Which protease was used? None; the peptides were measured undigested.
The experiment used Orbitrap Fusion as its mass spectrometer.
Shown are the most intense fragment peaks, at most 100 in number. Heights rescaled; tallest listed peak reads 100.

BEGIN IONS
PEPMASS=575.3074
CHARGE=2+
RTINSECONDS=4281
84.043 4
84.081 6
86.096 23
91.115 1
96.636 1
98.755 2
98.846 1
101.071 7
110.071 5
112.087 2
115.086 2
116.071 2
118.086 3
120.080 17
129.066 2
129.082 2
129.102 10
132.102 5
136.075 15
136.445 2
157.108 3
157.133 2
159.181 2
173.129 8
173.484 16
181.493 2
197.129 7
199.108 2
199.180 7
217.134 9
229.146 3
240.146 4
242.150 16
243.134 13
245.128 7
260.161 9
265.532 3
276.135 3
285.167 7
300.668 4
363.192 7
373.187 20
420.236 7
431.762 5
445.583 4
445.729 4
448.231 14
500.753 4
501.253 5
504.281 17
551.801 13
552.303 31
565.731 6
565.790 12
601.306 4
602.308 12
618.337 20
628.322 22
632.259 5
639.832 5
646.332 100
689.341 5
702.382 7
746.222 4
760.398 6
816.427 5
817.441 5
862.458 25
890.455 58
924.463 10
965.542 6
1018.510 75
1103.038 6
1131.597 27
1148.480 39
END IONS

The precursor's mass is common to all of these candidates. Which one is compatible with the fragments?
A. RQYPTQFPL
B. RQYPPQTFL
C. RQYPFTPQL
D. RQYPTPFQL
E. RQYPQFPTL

Pick D, RQYPTPFQL.

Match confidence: 99%
Peak annotations: 132.102 (y_1), 260.161 (y_2), 504.281 (y_4), 702.382 (y_6), 285.167 (b_2), 448.231 (b_3), 646.332 (b_5), 890.455 (b_7), 445.729 (b_7^2+), 1018.510 (b_8), 242.150 (y_2-H2O), 243.134 (y_2-NH3), 628.322 (b_5-H2O), 363.192 (b_6-H2O^2+), 500.753 (b_8-H2O^2+), 420.236 (a_3), 618.337 (a_5), 862.458 (a_7), 199.108 (PT internal), 217.134 (PF-CO internal), 245.128 (PF internal), 276.135 (FQ internal), 373.187 (PFQ internal), 84.043 (imm. Q-NH3), 86.096 (imm. L/I), 101.071 (imm. Q), 112.087 (imm. R-NH3), 120.080 (imm. F), 136.075 (imm. Y)